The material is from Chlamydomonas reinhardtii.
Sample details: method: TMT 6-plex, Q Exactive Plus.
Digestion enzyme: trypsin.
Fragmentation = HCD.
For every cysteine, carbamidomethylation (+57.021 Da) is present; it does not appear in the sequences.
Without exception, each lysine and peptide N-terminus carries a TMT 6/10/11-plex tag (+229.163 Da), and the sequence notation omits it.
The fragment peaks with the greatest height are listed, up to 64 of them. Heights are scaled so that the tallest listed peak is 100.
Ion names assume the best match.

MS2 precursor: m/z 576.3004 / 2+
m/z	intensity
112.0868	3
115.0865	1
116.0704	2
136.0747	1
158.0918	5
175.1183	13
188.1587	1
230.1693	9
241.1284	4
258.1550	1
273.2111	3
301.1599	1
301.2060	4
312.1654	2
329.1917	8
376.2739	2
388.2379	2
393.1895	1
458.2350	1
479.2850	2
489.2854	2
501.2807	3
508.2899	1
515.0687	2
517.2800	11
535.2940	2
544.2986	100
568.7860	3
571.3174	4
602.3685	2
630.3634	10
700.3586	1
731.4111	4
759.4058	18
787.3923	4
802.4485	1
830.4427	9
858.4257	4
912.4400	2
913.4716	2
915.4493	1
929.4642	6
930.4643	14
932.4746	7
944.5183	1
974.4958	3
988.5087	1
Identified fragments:
y1 175.1183
y3 393.1895
b1 301.2060
b2 388.2379
b3 517.2800
b4 630.3634
b5 759.4058
b6 830.4427
y1-NH3 158.0918
y2-CH4SO 258.1550
y3-CH4SO 329.1917
y4-CH4SO 458.2350
y5-CH4SO 571.3174
y6-CH4SO 700.3586
y7-CH4SO 787.3923
a1 273.2111
a3 489.2854
a4 602.3685
a5 731.4111
a6 802.4485
p-CH4SO²⁺ 544.2986
imm(R-NH3) 112.0868
intact tag 230.1693
Peptide: ASELEAM[Oxidation]R
Match probability: 99%
Alternatives: none close
Modified residues: oxidation on M7 | Error: +0.6 ppm | Explained intensity: 76% | Cleavages seen: 7 of 7 | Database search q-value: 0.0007 | Observed mass: 1150.586 Da | Residues the ladder does not order: none